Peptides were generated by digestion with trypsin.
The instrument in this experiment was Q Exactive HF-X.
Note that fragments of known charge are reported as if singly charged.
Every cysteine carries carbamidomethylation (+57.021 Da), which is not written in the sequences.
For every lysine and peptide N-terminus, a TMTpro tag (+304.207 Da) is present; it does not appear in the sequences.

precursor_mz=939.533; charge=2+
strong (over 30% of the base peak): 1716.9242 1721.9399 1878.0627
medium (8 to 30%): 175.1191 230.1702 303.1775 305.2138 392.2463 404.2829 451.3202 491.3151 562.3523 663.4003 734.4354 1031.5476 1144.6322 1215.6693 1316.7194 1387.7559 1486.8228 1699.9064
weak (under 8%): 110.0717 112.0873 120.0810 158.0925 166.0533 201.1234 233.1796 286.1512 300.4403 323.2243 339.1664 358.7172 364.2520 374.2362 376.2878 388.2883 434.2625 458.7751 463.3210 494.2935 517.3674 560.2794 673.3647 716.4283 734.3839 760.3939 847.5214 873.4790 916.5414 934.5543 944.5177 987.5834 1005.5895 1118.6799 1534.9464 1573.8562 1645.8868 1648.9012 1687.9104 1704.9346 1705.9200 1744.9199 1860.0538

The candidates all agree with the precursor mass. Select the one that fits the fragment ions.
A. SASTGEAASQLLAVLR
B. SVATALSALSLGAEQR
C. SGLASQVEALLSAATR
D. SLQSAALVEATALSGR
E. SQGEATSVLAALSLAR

B fits best.

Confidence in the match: 99%
Peak annotations: immonium R-NH3 (112.0873), y1-NH3 (158.0925), y1 (175.1191), y2-NH3 (286.1512), y2 (303.1775), cleaved tag (305.2138), a1 (364.2520), b1 (392.2463), a2 (463.3210), b2 (491.3151), y5 (560.2794), b3 (562.3523), b4 (663.4003), y6 (673.3647), b5-H2O (716.4283), b5 (734.4354), y7 (760.3939), b6 (847.5214), y8 (873.4790), b7-H2O (916.5414), b7 (934.5543), y9 (944.5177), b8-H2O (987.5834), b8 (1005.5895), y10 (1031.5476), b9 (1118.6799), y11 (1144.6322), y12 (1215.6693), y13 (1316.7194), y14 (1387.7559), y15 (1486.8228), precursor (1878.0627)